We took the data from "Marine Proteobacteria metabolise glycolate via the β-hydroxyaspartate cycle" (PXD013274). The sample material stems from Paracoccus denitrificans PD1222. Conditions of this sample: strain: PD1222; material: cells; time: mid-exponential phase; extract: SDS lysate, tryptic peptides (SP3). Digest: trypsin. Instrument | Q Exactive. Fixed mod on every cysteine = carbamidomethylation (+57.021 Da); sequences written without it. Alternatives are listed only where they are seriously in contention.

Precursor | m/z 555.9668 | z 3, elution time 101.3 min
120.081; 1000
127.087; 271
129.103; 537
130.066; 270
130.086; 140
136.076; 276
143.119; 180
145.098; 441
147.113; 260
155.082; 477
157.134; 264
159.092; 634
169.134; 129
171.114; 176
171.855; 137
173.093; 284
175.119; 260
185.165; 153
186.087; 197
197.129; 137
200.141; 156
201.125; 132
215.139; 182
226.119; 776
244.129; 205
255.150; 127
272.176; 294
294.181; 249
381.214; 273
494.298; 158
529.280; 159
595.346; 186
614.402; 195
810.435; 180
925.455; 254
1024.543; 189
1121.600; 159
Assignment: ATAVWLVDNTTLSFK [confident, 99%]
Modified residues: none
Monoisotopic mass: 1664.8774 Da
Intensity explained: 71%
Protein's organism: Paracoccus denitrificans
Precursor neutral mass: 1664.879 Da
Peak identities:
120.081; 1000 (imm(F))
127.087; 271 (n/a)
129.103; 537 (y1-18)
130.066; 270 (n/a)
130.086; 140 (y1-17)
136.076; 276 (n/a)
143.119; 180 (int AV-28)
145.098; 441 (a2)
147.113; 260 (y1)
155.082; 477 (b2-18)
157.134; 264 (n/a)
159.092; 634 (imm(W))
169.134; 129 (n/a)
171.114; 176 (int AV)
171.855; 137 (n/a)
173.093; 284 (b2)
175.119; 260 (n/a)
185.165; 153 (n/a)
186.087; 197 (n/a)
197.129; 137 (int TL-18)
200.141; 156 (n/a)
201.125; 132 (int LS)
215.139; 182 (int TL)
226.119; 776 (b3-18)
244.129; 205 (b3)
255.150; 127 (n/a)
272.176; 294 (n/a)
294.181; 249 (y2)
381.214; 273 (y3)
494.298; 158 (y4)
529.280; 159 (b5)
595.346; 186 (y5)
614.402; 195 (n/a)
810.435; 180 (y7)
925.455; 254 (y8)
1024.543; 189 (y9)
1121.600; 159 (n/a)